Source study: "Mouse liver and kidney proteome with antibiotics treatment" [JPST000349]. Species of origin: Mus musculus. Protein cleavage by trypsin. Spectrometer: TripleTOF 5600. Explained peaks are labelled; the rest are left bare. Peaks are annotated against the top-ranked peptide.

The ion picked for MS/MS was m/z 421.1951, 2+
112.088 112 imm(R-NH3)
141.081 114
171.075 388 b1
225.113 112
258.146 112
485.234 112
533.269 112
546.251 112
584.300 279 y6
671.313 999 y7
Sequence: [+42.0106]-QSHAGGSR, probability 70%